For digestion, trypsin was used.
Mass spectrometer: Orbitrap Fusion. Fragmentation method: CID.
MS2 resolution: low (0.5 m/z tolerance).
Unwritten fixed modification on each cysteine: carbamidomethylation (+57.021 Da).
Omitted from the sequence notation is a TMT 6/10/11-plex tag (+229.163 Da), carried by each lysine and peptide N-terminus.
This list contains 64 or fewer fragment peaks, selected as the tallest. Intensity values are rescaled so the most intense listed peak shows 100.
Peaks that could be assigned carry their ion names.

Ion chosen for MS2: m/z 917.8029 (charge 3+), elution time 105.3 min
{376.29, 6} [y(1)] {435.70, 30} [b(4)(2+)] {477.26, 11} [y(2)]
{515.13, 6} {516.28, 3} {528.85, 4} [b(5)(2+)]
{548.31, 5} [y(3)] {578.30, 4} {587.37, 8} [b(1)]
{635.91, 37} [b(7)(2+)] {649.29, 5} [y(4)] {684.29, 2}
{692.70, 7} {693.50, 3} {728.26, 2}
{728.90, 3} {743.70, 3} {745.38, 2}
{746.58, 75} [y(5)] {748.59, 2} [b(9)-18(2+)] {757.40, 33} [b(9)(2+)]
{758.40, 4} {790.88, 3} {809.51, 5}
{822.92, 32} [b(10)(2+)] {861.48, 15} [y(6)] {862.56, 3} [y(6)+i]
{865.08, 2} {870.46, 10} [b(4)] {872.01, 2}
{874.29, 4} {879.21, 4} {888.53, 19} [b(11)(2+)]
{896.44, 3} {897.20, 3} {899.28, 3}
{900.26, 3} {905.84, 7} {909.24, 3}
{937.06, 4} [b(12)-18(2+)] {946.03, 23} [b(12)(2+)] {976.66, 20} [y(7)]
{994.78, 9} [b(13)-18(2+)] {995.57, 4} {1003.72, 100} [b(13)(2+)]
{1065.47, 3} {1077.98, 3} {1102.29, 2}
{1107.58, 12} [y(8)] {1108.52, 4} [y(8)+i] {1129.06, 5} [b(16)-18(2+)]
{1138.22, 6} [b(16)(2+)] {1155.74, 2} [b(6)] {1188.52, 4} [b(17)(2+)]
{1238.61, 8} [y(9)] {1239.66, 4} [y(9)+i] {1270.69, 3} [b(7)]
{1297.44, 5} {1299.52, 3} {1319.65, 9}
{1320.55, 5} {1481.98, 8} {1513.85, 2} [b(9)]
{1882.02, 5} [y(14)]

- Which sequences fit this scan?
  KPADWVDNEMMDDPTATK
Certainty: 99%

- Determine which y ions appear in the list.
  y1, y2, y3, y4, y5, y6, y7, y8, y9 and y14.

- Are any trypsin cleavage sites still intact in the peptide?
  Missed sites: 0.